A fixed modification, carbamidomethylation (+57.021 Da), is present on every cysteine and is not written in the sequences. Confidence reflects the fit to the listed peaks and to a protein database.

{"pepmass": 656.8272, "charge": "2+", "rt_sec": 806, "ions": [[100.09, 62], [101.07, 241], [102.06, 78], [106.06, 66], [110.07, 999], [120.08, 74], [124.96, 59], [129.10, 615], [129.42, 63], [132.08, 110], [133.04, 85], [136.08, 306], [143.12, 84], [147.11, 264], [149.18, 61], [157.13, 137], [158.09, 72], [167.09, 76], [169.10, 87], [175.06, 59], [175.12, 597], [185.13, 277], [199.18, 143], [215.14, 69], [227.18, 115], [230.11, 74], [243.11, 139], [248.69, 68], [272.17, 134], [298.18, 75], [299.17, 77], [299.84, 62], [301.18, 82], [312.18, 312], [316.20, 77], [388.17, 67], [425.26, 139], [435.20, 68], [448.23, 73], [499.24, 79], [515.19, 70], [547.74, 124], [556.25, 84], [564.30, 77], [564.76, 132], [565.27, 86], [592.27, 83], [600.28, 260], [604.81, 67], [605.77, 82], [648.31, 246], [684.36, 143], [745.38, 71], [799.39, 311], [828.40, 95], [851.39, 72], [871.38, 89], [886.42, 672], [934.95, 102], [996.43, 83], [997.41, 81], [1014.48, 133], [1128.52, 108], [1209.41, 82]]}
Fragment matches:
Imm-Q	101.07
Imm-H	110.07
Imm-C(cam)	133.04
a(2)	157.13
y(1)-NH3	158.09
y(1)	175.12
b(2)	185.13
internal NQ	243.11
b(3)	299.17
y(2)	312.18
y(3)	425.26
y(7)-NH3^2	435.20
y(9)-NH3^2	556.25
y(9)^2	564.76
y(10)^2	600.28
precursor-NH3^2	648.31
y(5)	684.36
y(6)	799.39
y(7)	886.42
y(8)	1014.48
y(9)	1128.52
Sequence: LANQSDCVLHR
Conf.: 99%
PTMs: only the fixed ones | Precursor mass error: +3.4 ppm | Explained intensity: 54% | Cleavages seen: 9 of 10 | Organism: Homo sapiens | Neutral mass: 1311.640 Da | Order not shown by the fragments: C7-V8

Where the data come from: The sample was sourced from Homo sapiens. Which fragmentation method? HCD.